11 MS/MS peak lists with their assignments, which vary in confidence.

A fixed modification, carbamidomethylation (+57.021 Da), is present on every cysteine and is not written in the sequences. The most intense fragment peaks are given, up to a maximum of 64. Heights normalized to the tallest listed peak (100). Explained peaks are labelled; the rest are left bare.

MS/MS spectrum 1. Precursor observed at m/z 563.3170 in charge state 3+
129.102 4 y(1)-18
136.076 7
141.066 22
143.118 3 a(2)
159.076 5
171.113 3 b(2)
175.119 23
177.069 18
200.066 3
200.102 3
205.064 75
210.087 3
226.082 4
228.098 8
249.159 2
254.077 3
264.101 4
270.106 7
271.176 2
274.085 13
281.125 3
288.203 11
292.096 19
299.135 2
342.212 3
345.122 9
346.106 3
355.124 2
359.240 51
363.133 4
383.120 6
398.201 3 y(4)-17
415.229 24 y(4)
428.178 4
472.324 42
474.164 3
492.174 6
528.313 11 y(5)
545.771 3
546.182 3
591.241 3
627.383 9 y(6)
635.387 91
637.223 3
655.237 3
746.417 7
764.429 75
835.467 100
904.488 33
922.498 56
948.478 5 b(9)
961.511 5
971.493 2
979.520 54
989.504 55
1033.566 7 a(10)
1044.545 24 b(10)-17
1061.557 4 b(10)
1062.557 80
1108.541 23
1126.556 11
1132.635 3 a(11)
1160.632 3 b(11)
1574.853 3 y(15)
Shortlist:
  LGDKKFDSGLVLPNGK 0.90
Error: -0.8 ppm
Share of listed intensity explained: 10%
Cleavages seen: 6 of 15
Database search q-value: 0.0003
Observed mass: 1686.929 Da
Residues the ladder does not order: D3-G9, P13-K16

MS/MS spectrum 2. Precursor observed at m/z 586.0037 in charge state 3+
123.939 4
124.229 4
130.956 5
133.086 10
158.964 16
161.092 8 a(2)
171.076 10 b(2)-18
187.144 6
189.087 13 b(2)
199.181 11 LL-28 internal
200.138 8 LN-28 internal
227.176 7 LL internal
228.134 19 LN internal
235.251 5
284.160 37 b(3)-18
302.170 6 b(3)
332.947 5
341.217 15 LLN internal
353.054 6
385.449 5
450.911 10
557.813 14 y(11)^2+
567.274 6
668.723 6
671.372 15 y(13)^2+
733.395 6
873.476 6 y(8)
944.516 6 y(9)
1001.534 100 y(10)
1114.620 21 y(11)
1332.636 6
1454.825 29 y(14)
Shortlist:
  STLLNLLGALDRPTSGK 0.90
Error: +0.1 ppm
Share of listed intensity explained: 77%
Cleavages seen: 7 of 16
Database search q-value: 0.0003
Observed mass: 1754.989 Da
Residues the ladder does not order: S1-T2, N5-L6, L10-K17

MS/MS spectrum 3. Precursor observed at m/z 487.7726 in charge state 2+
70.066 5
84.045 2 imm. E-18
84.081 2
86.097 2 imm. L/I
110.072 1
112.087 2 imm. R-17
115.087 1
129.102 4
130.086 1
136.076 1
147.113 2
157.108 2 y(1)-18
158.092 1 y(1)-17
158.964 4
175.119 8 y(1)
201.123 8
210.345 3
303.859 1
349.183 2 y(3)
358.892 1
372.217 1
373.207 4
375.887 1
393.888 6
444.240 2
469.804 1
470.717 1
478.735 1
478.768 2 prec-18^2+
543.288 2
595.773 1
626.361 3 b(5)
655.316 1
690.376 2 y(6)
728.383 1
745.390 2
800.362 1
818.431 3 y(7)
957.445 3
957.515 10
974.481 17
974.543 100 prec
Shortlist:
  RQIVESSR 0.90
Error: +0.2 ppm
Share of listed intensity explained: 58%
Cleavages seen: 4 of 7
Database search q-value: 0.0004
Observed mass: 973.531 Da
Residues the ladder does not order: I3-E5

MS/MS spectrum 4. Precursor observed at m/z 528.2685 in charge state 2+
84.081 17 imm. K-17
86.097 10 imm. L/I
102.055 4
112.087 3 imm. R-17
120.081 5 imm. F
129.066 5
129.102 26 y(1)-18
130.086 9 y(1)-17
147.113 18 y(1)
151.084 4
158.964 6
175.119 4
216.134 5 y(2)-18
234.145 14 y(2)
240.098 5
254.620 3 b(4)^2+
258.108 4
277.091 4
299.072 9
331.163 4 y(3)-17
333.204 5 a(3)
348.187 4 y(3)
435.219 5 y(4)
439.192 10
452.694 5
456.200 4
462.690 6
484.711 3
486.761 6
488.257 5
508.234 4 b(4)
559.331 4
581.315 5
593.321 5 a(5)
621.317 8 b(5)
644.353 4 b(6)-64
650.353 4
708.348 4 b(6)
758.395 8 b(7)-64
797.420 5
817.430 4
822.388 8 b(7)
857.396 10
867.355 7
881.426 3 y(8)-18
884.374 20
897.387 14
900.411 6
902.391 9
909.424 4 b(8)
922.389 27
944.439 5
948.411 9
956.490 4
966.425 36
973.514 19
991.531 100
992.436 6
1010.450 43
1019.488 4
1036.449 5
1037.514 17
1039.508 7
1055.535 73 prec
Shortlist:
  RGFM[Oxidation]ISNSK 0.99
Error: -0.5 ppm
Share of listed intensity explained: 35%
Cleavages seen: 5 of 8
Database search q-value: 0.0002
Observed mass: 1054.522 Da
Residues the ladder does not order: R1-M4

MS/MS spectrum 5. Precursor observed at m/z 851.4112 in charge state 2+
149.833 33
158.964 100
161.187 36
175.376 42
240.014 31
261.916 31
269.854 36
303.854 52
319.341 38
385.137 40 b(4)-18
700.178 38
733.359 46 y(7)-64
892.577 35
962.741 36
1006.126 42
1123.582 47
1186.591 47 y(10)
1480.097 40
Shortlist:
  EDGTIILYDFGM[Oxidation]VGR 0.60
Observed mass: 1700.808 Da

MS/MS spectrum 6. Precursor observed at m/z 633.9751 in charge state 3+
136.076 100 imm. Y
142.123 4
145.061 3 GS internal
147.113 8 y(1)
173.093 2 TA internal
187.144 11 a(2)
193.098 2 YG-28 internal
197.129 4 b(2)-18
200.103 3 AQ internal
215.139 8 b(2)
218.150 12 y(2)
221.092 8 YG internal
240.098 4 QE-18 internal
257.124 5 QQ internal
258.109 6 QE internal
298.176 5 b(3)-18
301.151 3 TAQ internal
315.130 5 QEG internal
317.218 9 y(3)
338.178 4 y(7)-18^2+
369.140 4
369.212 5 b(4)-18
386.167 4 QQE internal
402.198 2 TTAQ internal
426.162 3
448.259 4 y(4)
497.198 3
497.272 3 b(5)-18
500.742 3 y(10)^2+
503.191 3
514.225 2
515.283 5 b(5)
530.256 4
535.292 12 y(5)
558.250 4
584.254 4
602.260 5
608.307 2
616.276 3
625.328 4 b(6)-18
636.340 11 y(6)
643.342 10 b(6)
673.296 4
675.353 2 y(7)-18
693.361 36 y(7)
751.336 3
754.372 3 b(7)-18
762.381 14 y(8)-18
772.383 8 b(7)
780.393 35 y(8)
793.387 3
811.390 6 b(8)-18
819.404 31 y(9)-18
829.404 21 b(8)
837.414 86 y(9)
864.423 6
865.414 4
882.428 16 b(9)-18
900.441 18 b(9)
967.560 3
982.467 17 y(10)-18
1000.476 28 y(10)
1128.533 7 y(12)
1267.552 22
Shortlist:
  LTTAQQEGAYGSGTSMVAK 0.99
Error: -0.5 ppm
Share of listed intensity explained: 87%
Cleavages seen: 15 of 18
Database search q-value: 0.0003
Observed mass: 1898.903 Da
Residues the ladder does not order: L1-T2, T3-Q5

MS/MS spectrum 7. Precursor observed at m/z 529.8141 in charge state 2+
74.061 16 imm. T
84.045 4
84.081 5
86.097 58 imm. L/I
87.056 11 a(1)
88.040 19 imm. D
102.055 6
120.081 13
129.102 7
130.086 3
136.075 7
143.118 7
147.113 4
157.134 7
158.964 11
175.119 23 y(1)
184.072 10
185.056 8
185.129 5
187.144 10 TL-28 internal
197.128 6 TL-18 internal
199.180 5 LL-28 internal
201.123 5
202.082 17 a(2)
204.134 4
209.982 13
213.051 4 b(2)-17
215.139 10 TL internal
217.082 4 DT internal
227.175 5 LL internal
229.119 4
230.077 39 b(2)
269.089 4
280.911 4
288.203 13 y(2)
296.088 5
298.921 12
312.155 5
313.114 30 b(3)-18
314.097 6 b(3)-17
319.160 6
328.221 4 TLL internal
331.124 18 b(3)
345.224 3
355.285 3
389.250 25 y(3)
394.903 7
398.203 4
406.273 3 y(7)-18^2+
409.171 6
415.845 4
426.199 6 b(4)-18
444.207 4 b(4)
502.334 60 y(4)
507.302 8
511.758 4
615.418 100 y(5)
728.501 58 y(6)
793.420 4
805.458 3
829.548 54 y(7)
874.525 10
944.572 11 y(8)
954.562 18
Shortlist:
  NDTLLITLR 0.99
Error: +0.5 ppm
Share of listed intensity explained: 73%
Cleavages seen: 8 of 8
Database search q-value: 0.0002
Observed mass: 1057.614 Da
Residues the ladder does not order: none

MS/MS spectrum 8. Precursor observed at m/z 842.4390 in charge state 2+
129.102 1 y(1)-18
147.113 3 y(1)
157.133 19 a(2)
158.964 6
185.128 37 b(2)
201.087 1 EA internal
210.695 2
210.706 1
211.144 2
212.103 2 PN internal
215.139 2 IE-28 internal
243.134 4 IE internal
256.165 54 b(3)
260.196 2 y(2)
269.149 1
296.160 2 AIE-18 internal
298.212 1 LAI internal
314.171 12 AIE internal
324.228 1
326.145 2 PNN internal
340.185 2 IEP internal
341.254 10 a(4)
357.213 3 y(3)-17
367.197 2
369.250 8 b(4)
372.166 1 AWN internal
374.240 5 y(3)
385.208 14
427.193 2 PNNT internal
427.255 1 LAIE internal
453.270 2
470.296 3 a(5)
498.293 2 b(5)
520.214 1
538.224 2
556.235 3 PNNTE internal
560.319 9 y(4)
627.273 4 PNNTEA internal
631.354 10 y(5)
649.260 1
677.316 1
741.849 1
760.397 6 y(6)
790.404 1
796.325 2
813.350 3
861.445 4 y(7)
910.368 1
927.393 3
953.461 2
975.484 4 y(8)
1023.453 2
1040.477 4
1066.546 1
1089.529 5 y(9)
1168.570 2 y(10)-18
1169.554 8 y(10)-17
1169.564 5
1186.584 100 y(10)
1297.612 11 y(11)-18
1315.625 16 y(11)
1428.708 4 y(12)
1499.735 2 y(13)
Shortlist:
  ALAIEPNNTEAWNLK 0.99
Error: +0.4 ppm
Share of listed intensity explained: 85%
Cleavages seen: 13 of 14
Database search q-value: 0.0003
Observed mass: 1682.863 Da
Residues the ladder does not order: A1-L2

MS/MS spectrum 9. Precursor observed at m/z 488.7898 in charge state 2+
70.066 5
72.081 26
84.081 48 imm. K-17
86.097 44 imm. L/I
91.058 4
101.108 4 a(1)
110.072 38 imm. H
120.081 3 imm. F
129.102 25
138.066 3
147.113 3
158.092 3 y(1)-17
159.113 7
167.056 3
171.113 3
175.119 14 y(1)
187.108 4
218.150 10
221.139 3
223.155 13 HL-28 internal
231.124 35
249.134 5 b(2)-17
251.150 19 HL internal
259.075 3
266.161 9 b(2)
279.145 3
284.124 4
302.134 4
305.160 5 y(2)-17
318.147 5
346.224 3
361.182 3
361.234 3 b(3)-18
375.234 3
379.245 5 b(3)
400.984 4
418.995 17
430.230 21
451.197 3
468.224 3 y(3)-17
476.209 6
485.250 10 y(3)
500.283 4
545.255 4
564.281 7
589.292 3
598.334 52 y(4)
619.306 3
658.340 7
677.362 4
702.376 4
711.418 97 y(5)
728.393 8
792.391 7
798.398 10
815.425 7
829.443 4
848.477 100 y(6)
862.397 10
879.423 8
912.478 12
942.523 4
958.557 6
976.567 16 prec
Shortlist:
  KHLLYFR 0.99
Error: -0.4 ppm
Share of listed intensity explained: 60%
Cleavages seen: 5 of 6
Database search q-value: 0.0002
Observed mass: 975.565 Da
Residues the ladder does not order: Y5-F6

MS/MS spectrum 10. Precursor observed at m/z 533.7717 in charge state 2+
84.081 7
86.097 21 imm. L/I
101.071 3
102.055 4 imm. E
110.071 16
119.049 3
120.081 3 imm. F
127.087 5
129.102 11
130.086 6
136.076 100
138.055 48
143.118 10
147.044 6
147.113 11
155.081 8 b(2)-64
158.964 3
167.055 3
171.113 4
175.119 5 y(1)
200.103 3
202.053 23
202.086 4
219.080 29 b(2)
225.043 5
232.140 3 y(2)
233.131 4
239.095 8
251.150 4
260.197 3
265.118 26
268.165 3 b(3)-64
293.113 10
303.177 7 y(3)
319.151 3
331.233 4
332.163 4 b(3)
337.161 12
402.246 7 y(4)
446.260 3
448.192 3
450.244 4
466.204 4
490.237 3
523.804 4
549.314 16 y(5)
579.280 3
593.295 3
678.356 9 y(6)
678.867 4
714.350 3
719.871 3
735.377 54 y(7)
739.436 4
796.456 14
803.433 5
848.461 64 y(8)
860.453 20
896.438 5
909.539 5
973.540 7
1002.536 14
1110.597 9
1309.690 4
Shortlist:
  AM[Oxidation]LGEFVAGR 0.99
Error: +1.1 ppm
Share of listed intensity explained: 34%
Cleavages seen: 8 of 9
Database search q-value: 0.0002
Observed mass: 1065.529 Da
Residues the ladder does not order: A1-M2

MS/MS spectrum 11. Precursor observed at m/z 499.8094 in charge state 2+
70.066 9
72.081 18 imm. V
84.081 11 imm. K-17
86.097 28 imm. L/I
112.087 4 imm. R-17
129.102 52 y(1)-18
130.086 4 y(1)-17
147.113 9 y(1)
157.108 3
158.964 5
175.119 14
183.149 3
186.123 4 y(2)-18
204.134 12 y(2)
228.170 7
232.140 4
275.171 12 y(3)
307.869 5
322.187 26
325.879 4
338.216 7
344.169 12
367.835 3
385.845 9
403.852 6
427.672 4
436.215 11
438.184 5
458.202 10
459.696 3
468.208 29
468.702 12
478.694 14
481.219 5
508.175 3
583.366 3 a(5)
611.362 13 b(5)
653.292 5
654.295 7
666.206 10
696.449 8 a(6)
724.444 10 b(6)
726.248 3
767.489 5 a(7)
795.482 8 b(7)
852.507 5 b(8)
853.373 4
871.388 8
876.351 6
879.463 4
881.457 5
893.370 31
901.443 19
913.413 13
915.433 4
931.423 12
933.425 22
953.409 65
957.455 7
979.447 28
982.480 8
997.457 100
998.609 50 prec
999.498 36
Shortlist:
  RVNQIIAGK 0.90
Error: +1.0 ppm
Share of listed intensity explained: 30%
Cleavages seen: 4 of 8
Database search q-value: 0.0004
Observed mass: 997.604 Da
Residues the ladder does not order: R1-I5

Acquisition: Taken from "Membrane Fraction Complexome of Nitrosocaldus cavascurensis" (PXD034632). The sample was sourced from Candidatus Nitrosocaldus cavascurensis. The study investigates the subunit composition of the archaeal ammonia monooxygenase (AMO) complex using blue-native PAGE complexome profiling of membrane protein complexes. This dataset covers the thermophilic ammonia-oxidizing archaeon Nitrosocaldus cavascurensis, grown as a bioreactor batch culture; selected gel bands from one membrane preparation were analysed by mass spectrometry. Protease used: trypsin. The mass spectrometer used for acquisition was Q Exactive HF. The peak lists were processed by MaxQuant, which moves fragments of known charge to their 1+ m/z.